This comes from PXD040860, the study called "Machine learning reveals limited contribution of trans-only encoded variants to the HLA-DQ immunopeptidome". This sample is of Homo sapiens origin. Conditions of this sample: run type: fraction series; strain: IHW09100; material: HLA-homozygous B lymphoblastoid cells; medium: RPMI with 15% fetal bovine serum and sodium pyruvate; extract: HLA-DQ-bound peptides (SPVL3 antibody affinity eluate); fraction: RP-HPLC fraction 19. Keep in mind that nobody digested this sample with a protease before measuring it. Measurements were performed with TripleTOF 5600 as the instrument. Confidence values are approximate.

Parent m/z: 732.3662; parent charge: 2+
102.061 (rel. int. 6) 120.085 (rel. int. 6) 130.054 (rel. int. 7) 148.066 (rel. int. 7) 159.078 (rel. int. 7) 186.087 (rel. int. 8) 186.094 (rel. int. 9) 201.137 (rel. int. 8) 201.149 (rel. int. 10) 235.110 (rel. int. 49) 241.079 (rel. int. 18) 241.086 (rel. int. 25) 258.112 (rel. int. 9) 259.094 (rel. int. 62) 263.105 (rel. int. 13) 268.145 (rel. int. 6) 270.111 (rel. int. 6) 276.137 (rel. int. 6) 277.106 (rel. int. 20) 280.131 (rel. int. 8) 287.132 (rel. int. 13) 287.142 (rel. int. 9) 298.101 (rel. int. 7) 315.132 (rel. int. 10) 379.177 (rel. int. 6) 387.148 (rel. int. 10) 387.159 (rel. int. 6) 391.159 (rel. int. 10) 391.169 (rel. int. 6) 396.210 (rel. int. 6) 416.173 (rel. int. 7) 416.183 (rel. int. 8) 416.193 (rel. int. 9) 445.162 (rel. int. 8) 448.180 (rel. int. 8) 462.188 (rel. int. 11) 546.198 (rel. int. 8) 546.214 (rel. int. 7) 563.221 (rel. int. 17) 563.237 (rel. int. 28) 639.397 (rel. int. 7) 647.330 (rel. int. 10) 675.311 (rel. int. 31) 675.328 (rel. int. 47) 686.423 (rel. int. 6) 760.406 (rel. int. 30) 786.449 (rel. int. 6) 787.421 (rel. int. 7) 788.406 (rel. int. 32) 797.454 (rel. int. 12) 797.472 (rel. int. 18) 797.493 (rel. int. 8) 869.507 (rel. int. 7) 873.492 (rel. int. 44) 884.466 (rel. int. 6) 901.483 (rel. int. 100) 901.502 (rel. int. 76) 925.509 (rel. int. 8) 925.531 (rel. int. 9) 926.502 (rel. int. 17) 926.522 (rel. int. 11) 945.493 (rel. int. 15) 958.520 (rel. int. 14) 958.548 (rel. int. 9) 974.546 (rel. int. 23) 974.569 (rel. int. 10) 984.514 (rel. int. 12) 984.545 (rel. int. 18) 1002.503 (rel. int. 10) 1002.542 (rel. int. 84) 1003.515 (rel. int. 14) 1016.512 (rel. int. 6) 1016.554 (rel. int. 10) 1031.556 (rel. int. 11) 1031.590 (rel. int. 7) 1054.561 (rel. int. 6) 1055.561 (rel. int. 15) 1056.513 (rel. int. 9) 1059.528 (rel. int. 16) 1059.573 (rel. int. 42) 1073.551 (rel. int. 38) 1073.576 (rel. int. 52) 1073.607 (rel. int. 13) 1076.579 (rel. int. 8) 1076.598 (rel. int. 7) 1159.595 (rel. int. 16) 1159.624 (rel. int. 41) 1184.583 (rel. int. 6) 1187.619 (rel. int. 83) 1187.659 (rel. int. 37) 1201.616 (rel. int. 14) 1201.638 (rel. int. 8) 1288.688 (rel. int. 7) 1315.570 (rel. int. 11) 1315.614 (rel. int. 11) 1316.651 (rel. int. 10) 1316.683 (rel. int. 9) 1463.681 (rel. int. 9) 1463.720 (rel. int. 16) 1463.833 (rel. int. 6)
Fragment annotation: 130.054: y1-H2O | 148.066: y1 | 159.078: internal TG | 186.087: internal QG | 235.110: a2 | 258.112: internal QE | 259.094: y2-H2O | 263.105: b2 | 276.137: internal FQ | 277.106: y2 | 287.132: internal TGQ | 315.132: internal GQE | 387.148: y3-H2O | 391.159: b3 | 416.183: internal TGQE | 445.162: y4-NH3 | 448.180: b4 | 462.188: y4 | 546.198: y5-NH3 | 563.237: y5 | 647.330: a6 | 675.328: b6 | 760.406: a7 | 788.406: b7 | 873.492: a8 | 884.466: b8-NH3 | 901.483: b8 | 945.493: y8 | 974.546: a9 | 984.514: b9-H2O | 1002.542: b9 | 1016.554: y9 | 1031.556: a10 | 1055.561: y10-H2O | 1056.513: y10-NH3 | 1059.573: b10 | 1073.551: y10 | 1159.624: a11 | 1184.583: y11-NH3 | 1187.619: b11 | 1201.616: y11 | 1316.651: b12 | 1463.720: parent
Candidate sequences:
* DFQGARIITGQEE, almost certain
PTMs: none
Formula: C62H98N18O23
Calculated monoisotopic mass: 1462.7052 Da
Precursor mass error: +8.6 ppm
Bonds covered: 11 of 12
Source protein: Ectonucleoside triphosphate diphosphohydrolase 1 (ENTPD1, P49961)
Protein positions: 162-174
Measured neutral mass: 1462.718 Da